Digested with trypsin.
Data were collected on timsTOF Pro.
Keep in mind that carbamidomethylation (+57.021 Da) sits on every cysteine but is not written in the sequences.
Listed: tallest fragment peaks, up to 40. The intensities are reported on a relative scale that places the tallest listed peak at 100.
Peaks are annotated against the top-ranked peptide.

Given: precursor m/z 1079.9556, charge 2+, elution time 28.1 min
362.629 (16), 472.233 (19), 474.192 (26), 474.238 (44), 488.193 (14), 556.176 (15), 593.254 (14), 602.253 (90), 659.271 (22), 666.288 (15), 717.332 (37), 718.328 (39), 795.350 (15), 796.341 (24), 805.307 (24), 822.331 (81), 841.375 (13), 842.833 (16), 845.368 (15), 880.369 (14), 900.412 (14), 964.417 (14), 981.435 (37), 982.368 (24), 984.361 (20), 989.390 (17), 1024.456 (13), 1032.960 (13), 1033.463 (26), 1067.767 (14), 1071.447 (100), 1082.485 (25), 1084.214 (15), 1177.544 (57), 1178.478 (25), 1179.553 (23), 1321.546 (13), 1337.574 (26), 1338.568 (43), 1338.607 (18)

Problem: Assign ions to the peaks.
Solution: b4 474.192, y4 474.238, b5 602.253, b6 659.271, y6 717.332, b7-NH3 805.307, b7 822.331, y7 880.369, y16²⁺ 964.417, y8 981.435, b8 982.368, precursor-NH3²⁺ 1071.447, y10 1177.544, b10 1178.478, y11 1337.574

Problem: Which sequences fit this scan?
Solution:
#1 CAELQGYCPVTYQDGNQR [confident]